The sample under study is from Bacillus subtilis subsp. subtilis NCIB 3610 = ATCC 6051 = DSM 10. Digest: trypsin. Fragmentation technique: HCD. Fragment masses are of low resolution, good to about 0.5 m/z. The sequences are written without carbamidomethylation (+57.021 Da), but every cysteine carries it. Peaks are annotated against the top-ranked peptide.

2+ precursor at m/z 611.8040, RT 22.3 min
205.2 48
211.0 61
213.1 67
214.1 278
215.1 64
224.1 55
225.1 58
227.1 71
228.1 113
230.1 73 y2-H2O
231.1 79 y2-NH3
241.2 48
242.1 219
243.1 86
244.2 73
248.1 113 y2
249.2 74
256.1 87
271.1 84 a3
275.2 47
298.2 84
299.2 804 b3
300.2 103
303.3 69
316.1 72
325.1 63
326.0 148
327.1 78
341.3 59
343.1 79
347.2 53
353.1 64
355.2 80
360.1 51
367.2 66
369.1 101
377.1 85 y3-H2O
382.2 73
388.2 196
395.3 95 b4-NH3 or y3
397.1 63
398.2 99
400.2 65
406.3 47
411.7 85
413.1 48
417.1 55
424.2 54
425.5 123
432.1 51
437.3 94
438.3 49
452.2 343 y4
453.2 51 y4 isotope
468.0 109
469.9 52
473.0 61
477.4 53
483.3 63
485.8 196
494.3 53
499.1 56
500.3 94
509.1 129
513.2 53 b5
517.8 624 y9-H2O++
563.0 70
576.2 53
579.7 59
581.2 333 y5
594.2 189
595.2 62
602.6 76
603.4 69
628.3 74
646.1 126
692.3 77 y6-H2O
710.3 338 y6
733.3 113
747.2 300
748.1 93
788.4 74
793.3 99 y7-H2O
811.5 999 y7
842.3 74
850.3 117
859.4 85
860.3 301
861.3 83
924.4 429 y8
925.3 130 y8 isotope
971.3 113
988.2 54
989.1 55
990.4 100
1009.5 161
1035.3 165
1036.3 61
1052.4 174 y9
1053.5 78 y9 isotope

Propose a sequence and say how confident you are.
AVQLTEEGM(+15.99)TK (99%)

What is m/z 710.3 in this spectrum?
The peak at m/z 710.3 belongs to y6, i.e. the last 6 residues (EEGMTK), charge 1+.

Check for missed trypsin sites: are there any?
No missed cleavages.